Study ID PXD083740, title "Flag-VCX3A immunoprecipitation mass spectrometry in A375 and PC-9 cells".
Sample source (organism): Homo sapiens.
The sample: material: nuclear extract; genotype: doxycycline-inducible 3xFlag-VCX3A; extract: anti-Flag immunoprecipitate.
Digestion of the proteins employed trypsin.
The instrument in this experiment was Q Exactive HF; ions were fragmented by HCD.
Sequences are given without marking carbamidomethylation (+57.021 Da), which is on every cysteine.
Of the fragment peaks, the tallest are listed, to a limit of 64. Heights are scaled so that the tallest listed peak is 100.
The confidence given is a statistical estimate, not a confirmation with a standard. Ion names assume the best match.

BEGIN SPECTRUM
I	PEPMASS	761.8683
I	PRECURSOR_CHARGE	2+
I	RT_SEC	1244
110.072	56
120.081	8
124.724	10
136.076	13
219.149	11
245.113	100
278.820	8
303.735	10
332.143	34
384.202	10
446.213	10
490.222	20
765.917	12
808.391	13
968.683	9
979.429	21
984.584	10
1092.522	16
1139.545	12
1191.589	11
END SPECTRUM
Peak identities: 110.072 [H immonium]; 120.081 [F immonium]; 219.149 [a(2)]; 245.113 [y(2)]; 332.143 [y(3)]; 384.202 [b(3)]; 490.222 [b(8)^2]; 979.429 [b(8)]; 1092.522 [b(9)]; 1191.589 [b(10)]
Peptide: FVHSENQHLVSPE
Confidence: good
Close rivals: -
Mods: none
Elemental formula: C67H99N19O22
Monoisotopic mass: 1521.7212 Da
Precursor error: +0.6 ppm
Explained intensity: 73%
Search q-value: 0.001
Observed mass: 1521.722 Da
Cleavage: one end was not made by the enzyme